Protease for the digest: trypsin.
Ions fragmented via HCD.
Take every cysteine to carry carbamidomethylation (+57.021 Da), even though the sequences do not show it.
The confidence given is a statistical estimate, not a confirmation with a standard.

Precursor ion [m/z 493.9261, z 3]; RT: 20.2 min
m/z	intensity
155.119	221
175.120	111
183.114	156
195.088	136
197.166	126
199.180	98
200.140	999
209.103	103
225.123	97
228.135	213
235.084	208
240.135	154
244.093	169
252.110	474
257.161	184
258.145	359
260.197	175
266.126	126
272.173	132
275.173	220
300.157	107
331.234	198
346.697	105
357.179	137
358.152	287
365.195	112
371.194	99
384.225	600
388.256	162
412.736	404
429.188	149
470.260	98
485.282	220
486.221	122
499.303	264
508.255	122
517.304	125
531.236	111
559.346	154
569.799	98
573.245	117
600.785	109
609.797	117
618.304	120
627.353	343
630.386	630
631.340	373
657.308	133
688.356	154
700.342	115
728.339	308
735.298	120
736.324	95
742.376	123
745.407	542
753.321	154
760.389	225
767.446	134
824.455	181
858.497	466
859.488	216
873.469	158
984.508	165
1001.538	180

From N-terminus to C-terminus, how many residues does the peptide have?
Length: 12 residues.

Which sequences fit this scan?
  NINHQLENELQK (0.99)

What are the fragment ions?
y_2+: 275.173
y_3+: 388.256
y_4+: 517.304
y_5+: 631.340
y_6+: 760.389
y_7+: 873.469
y_8+: 1001.538
y_9++: 569.799
b_2+: 228.135
y_2-H2O+: 257.161
y_2-NH3+: 258.145
y_6-H2O+: 742.376
y_8-NH3+: 984.508
y_10-NH3++: 618.304
a_2+: 200.140
LEN internal: 357.179
INH internal: 365.195
QLE internal: 371.194
LENE internal: 486.221
HQLE internal: 508.255
Probably co-isolated: YGHALDALK (2+), giving y_2+ 260.197, y_3+ 331.234, b_3+ 358.152, b_4+ 429.188, y_5+ 559.346, y_6+ 630.386, b_7+ 728.339, y_7+ 767.446